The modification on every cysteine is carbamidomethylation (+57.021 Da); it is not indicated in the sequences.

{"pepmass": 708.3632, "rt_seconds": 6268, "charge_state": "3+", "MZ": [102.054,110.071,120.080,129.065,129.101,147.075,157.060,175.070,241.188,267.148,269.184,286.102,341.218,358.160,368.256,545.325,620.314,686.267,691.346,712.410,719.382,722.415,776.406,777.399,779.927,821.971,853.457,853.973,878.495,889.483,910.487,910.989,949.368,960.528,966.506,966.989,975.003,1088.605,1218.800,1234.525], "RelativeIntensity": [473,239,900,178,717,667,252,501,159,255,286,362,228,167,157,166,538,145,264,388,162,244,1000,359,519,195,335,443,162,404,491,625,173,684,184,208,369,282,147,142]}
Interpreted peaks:
620.314 → y5
719.382 → y6
776.406 → y7
889.483 → y8
960.528 → y9
1088.605 → y10
722.415 → y13²⁺
779.927 → y14²⁺
853.457 → y15²⁺
910.487 → y16²⁺
175.070 → b2
975.003 → b18²⁺
712.410 → y7-CH4SO
966.506 → y17-NH3²⁺
157.060 → b2-H2O
286.102 → b3-H2O
147.075 → a2
341.218 → internal ALGV
358.160 → internal DEL
102.054 → imm. E
120.080 → imm. F
910.989 → y16²⁺ isotope
Rank 1: SSENFDELLKALGVNAM(ox)LR
How sure: firm
Modified residues: oxidation on M17; Formula: C91H151N25O31S; Monoisotopic mass: 2122.0729 Da; Protein: Cellular retinoic acid-binding protein 1 (CRABP1, P29762); Position in protein: 12-30; Measured neutral mass: 2122.068 Da; Residues the ladder does not order: E7-L9, N15-L18

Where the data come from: Sample species: Homo sapiens. The peptides come from proteins digested with trypsin. Fragmentation = HCD.